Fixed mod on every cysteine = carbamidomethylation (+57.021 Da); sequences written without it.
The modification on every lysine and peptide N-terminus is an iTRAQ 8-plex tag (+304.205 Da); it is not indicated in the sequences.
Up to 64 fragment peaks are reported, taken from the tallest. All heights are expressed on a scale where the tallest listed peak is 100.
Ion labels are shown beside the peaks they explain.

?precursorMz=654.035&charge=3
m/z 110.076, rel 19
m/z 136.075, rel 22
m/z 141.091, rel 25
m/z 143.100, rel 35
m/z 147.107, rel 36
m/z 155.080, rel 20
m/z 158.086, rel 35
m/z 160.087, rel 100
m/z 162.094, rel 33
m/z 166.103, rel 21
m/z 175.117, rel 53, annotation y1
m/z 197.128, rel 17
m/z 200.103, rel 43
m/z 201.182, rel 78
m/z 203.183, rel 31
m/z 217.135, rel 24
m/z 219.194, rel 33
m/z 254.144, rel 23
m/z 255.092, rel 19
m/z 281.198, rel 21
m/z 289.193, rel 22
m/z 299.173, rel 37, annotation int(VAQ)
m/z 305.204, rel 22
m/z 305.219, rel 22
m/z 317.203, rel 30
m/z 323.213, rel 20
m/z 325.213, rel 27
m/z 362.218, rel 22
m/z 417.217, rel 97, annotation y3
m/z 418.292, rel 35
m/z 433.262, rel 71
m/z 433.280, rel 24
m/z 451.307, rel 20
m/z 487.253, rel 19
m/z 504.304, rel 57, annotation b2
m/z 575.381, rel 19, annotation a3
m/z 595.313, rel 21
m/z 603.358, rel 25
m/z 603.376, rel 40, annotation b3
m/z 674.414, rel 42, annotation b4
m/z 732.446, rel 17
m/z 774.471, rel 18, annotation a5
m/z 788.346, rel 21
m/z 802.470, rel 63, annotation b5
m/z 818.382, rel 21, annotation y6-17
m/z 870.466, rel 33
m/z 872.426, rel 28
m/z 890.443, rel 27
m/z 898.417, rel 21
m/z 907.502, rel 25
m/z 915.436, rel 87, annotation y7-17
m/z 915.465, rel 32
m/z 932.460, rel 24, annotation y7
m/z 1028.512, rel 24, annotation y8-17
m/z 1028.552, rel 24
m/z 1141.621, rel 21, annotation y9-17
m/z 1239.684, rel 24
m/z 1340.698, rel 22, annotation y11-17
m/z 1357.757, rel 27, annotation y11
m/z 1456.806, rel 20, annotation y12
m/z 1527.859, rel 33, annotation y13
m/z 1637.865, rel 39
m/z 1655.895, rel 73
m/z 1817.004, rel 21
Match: QAVAQILPFRDQNR
Confidence: confident
PTMs: only the fixed ones | Molecular formula: C79[13C]7H142N27[15N]O24 | Monoisotopic mass: 1959.0957 Da | Explained intensity: 33% | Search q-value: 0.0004 | Neutral mass: 1959.083 Da | Stretches of unproven order: P8-D11, Q12-N13

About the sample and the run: Material from Mus musculus was analysed. Conditions of this sample: material: cultured fibroblast cells; time: 24 h treatment; medium: DMEM with 10% fetal bovine serum; mixed in run: normal NIH-3T3 and Ras-transformed NIH-3T3 cells treated with vehicle (DMSO), geldanamycin, PU-H71 or pochoxime A. Digestion of the proteins employed trypsin. Measured on TripleTOF 5600.